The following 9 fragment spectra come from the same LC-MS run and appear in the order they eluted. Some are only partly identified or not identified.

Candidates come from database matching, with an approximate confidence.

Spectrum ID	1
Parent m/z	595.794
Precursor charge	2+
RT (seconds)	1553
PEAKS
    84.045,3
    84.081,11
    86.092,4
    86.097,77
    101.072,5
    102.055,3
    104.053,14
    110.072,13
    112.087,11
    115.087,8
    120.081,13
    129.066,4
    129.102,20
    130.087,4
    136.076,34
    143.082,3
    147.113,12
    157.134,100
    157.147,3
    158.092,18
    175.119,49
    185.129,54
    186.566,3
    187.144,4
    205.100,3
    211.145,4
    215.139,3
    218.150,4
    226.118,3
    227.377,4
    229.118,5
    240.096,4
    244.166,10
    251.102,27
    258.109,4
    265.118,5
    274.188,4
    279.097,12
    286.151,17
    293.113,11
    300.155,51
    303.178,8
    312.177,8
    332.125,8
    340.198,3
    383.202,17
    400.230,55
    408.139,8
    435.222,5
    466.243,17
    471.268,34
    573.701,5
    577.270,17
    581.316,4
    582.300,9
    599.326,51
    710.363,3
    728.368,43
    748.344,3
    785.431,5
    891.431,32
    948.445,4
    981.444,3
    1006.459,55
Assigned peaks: 175.119 = y1 | 303.178 = y3 | 400.230 = y4 | 471.268 = y5 | 599.326 = y6 | 728.368 = y7 | 891.431 = y8 | 1006.459 = y9 | 185.129 = b2 | 300.155 = b3 | 158.092 = y1-NH3 | 286.151 = y3-NH3 | 383.202 = y4-NH3 | 582.300 = y6-NH3 | 710.363 = y7-H2O | 157.134 = a2 | 129.066 = int GA | 226.118 = int APG | 229.118 = int LD | 240.096 = int EQ-H2O | 251.102 = int DY-CO | 258.109 = int EQ | 265.118 = int YE-CO | 279.097 = int DY | 293.113 = int YE | 408.139 = int DYE | 84.045 = imm E-H2O | 86.097 = imm L/I | 101.072 = imm Q | 102.055 = imm E | 112.087 = imm R-NH3 | 136.076 = imm Y
Best hit: ALDYEQAPGAR, 99%
Calculated mass: 1189.5728 Da; Share of listed intensity explained: 78%; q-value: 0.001

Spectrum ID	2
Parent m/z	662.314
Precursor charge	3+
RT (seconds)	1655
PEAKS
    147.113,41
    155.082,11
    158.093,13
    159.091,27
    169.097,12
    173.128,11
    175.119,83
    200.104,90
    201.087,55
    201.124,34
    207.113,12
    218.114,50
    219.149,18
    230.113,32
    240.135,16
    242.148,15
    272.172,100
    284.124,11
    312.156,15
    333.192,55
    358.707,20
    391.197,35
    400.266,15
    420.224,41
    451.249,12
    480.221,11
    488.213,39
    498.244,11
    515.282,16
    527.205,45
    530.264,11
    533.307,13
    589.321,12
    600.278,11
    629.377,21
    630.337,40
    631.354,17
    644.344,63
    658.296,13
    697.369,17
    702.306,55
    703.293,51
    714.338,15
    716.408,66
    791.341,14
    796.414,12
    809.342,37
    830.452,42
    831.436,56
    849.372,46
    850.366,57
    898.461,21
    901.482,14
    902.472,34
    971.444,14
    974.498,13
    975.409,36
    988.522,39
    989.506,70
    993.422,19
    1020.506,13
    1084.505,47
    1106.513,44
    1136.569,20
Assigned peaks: 175.119 = y1 | 272.172 = y2 | 400.266 = y3 | 629.377 = y5 | 716.408 = y6 | 358.707 = y6^2+ | 831.436 = y7 | 902.472 = y8 | 989.506 = y9 | 1136.569 = y10 | 702.306 = b7 | 849.372 = b8 | 158.093 = y1-NH3
Best hit: KDSDNAAFFSAN[Deamidated]STQKPR, 95%
Calculated mass: 1983.9286 Da; Share of listed intensity explained: 30%; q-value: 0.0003

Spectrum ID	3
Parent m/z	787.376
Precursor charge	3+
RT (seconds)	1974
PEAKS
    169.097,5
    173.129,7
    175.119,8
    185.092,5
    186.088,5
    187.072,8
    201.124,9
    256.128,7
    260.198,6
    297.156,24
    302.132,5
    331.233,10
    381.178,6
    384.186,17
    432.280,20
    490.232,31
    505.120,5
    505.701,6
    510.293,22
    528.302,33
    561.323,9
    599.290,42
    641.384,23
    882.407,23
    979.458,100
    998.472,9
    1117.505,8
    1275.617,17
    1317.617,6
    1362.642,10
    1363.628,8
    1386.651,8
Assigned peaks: 175.119 = y1 | 599.290 = y5 | 882.407 = y8 | 979.458 = y9 | 490.232 = y9^2+ | 1275.617 = y12 | 1362.642 = y13 | 186.088 = b3 | 998.472 = b11 | 169.097 = int PA | 185.092 = int SP | 187.072 = int GE | 256.128 = int SPA | 297.156 = int PAQ | 381.178 = int PPAN[Deamidated] | 384.186 = int SPAQ
Best hit: GAGEETSGPLVSPAQPPAN[Deamidated]HEGTR, 85%
Calculated mass: 2359.1040 Da; Share of listed intensity explained: 63%; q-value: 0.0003

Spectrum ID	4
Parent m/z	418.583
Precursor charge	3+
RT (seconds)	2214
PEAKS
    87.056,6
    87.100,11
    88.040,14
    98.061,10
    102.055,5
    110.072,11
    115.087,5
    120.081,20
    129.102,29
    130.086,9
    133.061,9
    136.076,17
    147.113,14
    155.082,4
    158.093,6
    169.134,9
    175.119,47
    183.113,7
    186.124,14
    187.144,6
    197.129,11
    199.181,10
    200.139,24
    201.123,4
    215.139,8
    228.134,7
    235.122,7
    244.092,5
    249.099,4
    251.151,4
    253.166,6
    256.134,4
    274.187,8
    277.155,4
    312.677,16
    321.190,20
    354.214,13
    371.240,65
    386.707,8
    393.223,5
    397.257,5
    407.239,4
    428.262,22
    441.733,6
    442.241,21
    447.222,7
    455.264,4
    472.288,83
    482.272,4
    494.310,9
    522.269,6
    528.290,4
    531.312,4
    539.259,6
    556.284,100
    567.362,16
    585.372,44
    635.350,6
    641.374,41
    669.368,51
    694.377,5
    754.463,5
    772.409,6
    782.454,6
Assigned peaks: 175.119 = y1 | 274.187 = y2 | 371.240 = y3 | 186.124 = y3^2+ | 472.288 = y4 | 585.372 = y5 | 442.241 = b4 | 556.284 = b5 | 669.368 = b6 | 782.454 = b7 | 158.093 = y1-NH3 | 354.214 = y3-NH3 | 455.264 = y4-NH3 | 228.134 = y4-NH3^2+ | 567.362 = y5-H2O | 253.166 = b2-NH3 | 539.259 = b5-NH3 | 482.272 = b9-NH3^2+ | 531.312 = b10-H2O^2+ | 528.290 = a5 | 641.374 = a6 | 169.134 = int PV-CO | 187.144 = int LT-CO | 197.129 = int PV | 215.139 = int LT | 87.056 = imm N
Best hit: LRGN[Deamidated]NILTPVR, 90%; else LRGNN[Deamidated]ILTPVR, 5%
Calculated mass: 1252.7252 Da; Share of listed intensity explained: 62%

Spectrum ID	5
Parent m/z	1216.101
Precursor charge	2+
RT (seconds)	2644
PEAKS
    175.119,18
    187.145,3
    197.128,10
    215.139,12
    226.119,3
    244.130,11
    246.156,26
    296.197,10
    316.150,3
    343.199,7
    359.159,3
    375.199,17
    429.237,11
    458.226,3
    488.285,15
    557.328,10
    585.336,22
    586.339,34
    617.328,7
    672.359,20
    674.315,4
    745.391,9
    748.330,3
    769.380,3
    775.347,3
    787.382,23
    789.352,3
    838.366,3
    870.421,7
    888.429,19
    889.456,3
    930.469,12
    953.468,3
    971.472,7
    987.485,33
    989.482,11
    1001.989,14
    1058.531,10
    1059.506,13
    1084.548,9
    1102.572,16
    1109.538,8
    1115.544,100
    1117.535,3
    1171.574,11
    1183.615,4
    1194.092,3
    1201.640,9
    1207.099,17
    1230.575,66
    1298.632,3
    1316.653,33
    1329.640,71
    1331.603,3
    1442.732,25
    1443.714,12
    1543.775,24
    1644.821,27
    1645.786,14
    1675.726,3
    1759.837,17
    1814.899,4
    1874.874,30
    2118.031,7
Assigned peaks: 175.119 = y1 | 246.156 = y2 | 375.199 = y3 | 488.285 = y4 | 617.328 = y5 | 745.391 = y6 | 930.469 = y8 | 987.485 = y9 | 1058.531 = y10 | 1115.544 = y11 | 1230.575 = y12 | 1329.640 = y13 | 1442.732 = y14 | 1543.775 = y15 | 1644.821 = y16 | 1759.837 = y17 | 1874.874 = y18 | 1001.989 = y19^2+ | 2118.031 = y20 | 1059.506 = y20^2+ | 215.139 = b2 | 429.237 = b4 | 557.328 = b5 | 672.359 = b6 | 787.382 = b7 | 888.429 = b8 | 989.482 = b9 | 1102.572 = b10 | 1201.640 = b11 | 1316.653 = b12 | 1814.899 = b18 | 197.128 = b2-H2O | 296.197 = b3-H2O | 769.380 = b7-H2O | 870.421 = b8-H2O | 971.472 = b9-H2O | 1084.548 = b10-H2O | 1183.615 = b11-H2O | 1298.632 = b12-H2O | 187.145 = a2 | 1207.099 = parent-H2O^2+ | 244.130 = int DK | 316.150 = int TVD | 343.199 = int VDK | 359.159 = int DKD | 458.226 = int VDKD
Best hit: ITVDKDN[Deamidated]TTIVDGAGGQQEIEAR, 99%
Calculated mass: 2430.1874 Da; Share of listed intensity explained: 85%; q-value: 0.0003

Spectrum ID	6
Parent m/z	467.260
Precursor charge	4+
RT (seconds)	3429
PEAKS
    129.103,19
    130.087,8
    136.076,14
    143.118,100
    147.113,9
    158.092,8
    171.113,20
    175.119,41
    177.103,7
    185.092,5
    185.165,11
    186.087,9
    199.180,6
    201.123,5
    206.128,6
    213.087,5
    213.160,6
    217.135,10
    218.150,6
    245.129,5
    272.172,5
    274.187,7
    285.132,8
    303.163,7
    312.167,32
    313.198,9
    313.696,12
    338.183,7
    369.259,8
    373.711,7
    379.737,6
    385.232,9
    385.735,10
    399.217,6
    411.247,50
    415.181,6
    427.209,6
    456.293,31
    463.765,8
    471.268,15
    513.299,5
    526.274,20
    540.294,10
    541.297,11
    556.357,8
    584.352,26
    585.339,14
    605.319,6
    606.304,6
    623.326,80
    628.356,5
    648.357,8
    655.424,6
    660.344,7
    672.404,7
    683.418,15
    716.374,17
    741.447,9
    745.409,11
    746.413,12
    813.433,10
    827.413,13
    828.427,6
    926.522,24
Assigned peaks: 175.119 = y1 | 274.187 = y2 | 411.247 = y3 | 206.128 = y3^2+ | 526.274 = y4 | 623.326 = y5 | 312.167 = y5^2+ | 827.413 = y7 | 171.113 = b2 | 158.092 = y1-NH3 | 606.304 = y5-NH3 | 143.118 = a2 | 185.092 = int PN[Deamidated]-CO | 185.165 = int IV-CO | 186.087 = int GQ | 213.087 = int PN[Deamidated] | 213.160 = int IV | 217.135 = int PF-CO | 245.129 = int PF | 369.259 = int IVR
Best hit: GIIVRPFAGQGFPN[Deamidated]HVR, 90%
Calculated mass: 1865.0060 Da; Share of listed intensity explained: 50%; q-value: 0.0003

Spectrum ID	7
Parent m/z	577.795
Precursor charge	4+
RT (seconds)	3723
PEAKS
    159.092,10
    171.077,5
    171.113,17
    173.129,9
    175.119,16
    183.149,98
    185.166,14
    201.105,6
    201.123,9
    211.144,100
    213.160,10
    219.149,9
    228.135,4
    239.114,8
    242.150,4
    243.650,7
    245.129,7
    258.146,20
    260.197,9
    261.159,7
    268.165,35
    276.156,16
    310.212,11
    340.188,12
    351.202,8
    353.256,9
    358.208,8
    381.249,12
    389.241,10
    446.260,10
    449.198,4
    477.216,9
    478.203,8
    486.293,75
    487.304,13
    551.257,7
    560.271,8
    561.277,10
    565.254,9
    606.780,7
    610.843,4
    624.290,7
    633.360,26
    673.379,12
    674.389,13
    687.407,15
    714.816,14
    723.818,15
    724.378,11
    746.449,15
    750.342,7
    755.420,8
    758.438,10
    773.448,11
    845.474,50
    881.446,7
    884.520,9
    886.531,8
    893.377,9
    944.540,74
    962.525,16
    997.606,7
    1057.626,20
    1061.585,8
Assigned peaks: 276.156 = y2 | 389.241 = y3 | 486.293 = y4 | 243.650 = y4^2+ | 633.360 = y5 | 746.449 = y6 | 1061.585 = y9 | 624.290 = b11^2+ | 258.146 = y2-H2O | 477.216 = b5-H2O | 478.203 = b5-NH3 | 239.114 = b5-H2O^2+ | 893.377 = b8-NH3 | 565.254 = b10-NH3^2+ | 723.818 = b13-NH3^2+ | 340.188 = int PLE
Best hit: QSAAHFMHVHTN[Deamidated]TVLFPLEK, 85%
Calculated mass: 2307.1470 Da; Share of listed intensity explained: 25%

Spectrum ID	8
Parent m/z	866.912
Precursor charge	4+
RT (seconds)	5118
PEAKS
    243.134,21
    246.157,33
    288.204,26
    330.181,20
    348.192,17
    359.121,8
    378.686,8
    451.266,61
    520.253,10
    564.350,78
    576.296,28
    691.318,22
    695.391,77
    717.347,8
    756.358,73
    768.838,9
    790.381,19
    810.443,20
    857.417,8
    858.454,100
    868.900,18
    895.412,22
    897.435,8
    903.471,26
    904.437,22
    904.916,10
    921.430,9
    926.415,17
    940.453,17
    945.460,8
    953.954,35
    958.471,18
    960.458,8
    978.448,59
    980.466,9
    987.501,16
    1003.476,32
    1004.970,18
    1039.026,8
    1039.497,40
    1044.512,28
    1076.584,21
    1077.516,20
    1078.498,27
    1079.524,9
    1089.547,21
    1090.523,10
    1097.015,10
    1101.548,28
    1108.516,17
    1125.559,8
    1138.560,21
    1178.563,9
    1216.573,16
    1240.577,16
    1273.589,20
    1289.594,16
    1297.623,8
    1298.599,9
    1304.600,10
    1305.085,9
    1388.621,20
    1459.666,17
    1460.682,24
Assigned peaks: 288.204 = y2 | 451.266 = y3 | 564.350 = y4 | 695.391 = y5 | 858.454 = y6 | 987.501 = y7 | 1044.512 = y8 | 1101.548 = y9 | 1216.573 = y10 | 1273.589 = y11 | 1388.621 = y12 | 1459.666 = y13 | 768.838 = b14^2+ | 868.900 = b16^2+ | 953.954 = b18^2+ | 1003.476 = b19^2+ | 756.358 = b7-H2O | 857.417 = b8-H2O | 691.318 = b13-H2O^2+ | 895.412 = b17-H2O^2+ | 243.134 = int EL | 359.121 = int AN[Deamidated]GD
Best hit: IAMTELDTSHDGQHISAVVAN[Deamidated]GDGGEYMLYLR, 65%; else IAMTELDTSHDGQHISAVVANGDGGEYMLYLR with an M+1 precursor, 20%

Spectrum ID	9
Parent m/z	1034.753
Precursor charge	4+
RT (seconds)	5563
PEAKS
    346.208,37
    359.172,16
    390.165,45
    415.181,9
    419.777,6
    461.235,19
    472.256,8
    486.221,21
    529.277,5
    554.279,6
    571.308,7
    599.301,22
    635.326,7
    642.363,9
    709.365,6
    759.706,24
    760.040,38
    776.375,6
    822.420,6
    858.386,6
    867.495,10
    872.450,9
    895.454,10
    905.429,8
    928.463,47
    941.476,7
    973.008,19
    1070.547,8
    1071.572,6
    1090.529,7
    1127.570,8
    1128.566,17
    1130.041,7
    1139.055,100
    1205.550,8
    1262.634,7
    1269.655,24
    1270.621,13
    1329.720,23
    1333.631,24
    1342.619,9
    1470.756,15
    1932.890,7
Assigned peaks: 346.208 = y4 | 461.235 = y5 | 776.375 = y8 | 905.429 = y9 | 1205.550 = y12 | 1342.619 = y13 | 941.476 = y18^2+ | 1090.529 = y21^2+ | 1139.055 = y22^2+ | 759.706 = y22^3+ | 1333.631 = y25^2+ | 486.221 = b5 | 599.301 = b6 | 1070.547 = b10 | 1127.570 = b11 | 1470.756 = b14 | 1130.041 = y22-H2O^2+ | 571.308 = a6 | 359.172 = int PNF | 390.165 = int EPY | 415.181 = int LN[Deamidated]GE | 472.256 = int IPNF | 529.277 = int PNFIG | 642.363 = int PNFIGI | 760.040 = y22^3+ isotope
Best hit: ALN[Deamidated]GEIPNFIGITEPYEPPNSPEVTIHSNVESVEDGAAK, 85%
Calculated mass: 4134.9910 Da; Share of listed intensity explained: 67%; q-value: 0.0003

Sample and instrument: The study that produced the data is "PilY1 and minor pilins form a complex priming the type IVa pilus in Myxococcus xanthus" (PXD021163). Sample origin: Myxococcus xanthus DK 1622. The sample: strain: DK1622 derivative. Enzyme used for proteolysis: trypsin. Spectra were acquired on Q Exactive.